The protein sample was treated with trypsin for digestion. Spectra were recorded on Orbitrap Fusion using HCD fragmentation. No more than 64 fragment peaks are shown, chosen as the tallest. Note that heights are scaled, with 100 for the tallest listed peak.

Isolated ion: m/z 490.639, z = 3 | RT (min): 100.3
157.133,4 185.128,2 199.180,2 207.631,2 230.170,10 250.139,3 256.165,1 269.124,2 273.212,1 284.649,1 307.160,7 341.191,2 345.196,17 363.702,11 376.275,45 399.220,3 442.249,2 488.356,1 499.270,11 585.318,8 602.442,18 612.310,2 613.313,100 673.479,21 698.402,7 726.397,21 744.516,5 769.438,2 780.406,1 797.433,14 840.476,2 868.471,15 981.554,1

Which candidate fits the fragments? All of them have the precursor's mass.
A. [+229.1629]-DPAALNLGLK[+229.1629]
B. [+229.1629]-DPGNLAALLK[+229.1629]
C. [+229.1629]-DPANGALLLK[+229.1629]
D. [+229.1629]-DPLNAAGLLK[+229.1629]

Select B ([+229.1629]-DPGNLAALLK[+229.1629]).

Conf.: firm
Assignments: 613.313 [b4]; 376.275 [y1]; 726.397 [b5]; 673.479 [y4]; 602.442 [y3]; 345.196 [b1]; 868.471 [b7]; 797.433 [b6]; 499.270 [b3]; 230.170 [whole tag]; 585.318 [a4]; 698.402 [a5]; 744.516 [y5]; 157.133 [int. LA-CO]; 185.128 [int. LA]; 840.476 [a7]; 442.249 [b2]; 269.124 [int. PGN]; 769.438 [a6]; 780.406 [b6-NH3]; 981.554 [b8]; 256.165 [int. LAA]